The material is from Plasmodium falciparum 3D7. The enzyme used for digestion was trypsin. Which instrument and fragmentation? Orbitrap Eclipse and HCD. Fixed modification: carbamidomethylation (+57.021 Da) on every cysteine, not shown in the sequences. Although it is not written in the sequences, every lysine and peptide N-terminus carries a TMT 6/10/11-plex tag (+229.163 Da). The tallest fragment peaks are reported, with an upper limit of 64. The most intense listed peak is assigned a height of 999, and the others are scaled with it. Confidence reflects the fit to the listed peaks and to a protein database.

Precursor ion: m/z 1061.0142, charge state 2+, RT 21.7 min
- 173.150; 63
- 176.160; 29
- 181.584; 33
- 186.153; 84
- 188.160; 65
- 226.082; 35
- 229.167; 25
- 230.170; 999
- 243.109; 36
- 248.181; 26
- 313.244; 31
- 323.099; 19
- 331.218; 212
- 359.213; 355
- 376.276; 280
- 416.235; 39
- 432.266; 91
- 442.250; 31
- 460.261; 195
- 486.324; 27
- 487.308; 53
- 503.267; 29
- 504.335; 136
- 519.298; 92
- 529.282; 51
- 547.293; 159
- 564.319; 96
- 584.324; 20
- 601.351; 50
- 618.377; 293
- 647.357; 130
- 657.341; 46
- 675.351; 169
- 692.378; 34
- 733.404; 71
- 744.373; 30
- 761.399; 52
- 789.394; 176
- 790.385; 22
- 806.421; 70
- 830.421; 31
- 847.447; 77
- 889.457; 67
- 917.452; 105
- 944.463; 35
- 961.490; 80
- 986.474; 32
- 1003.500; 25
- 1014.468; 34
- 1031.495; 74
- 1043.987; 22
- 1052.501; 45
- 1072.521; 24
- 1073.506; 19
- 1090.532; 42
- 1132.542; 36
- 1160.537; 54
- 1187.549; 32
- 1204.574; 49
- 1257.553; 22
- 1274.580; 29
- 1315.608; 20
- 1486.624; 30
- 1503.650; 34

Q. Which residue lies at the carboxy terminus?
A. Lysine, symbol K.

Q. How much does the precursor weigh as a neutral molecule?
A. The m/z less the proton mass (1.00728), all multiplied by 2, is 2120.014 Da.

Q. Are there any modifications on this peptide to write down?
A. No modification to report.

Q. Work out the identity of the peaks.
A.
376.276,y1+ +K
504.335,y2+ +Q
618.377,y3+ +N
733.404,y4+ +D
847.447,y5+ +N
961.490,y6+ +N
1090.532,y7+ +E
1204.574,y8+ +N
359.213,b1+ +E
460.261,b2+ +T
547.293,b3+ +S
675.351,b4+ +Q
789.394,b5+ +N
917.452,b6+ +Q
1031.495,b7+ +N
1160.537,b8+ +E
1274.580,b9+ +N
1503.650,b11+ +ND
486.324,y2-H2O+
487.308,y2-NH3+
601.351,y3-NH3+
830.421,y5-NH3+
944.463,y6-NH3+
1072.521,y7-H2O+
1073.506,y7-NH3+
1187.549,y8-NH3+
1315.608,y9-NH3+
442.250,b2-H2O+
529.282,b3-H2O+
657.341,b4-H2O+
1014.468,b7-NH3+
1257.553,b9-NH3+
1486.624,b11-NH3+
331.218,a1+
432.266,a2+
519.298,a3+
647.357,a4+
761.399,a5+
889.457,a6+
1003.500,a7+
1132.542,a8+
1052.501,precursor-NH3++
243.109,QN internal
230.170,whole tag

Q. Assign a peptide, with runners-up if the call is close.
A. {"ETSQNQNENNDNQK": "near certain"}

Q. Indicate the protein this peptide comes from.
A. Merozoite surface protein 9 (MSP9, Q8I5D2), residues 209 to 222.

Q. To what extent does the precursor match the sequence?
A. m/z calculated: 1061.0141. Resulting error: +0.1 ppm.

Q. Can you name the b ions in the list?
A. b1, b2, b3, b4, b5, b6, b7, b8, b9 and b11.

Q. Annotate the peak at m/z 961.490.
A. Peak at m/z 961.490, assigned y6+: the last 6 residues (NNDNQK), charge 1+.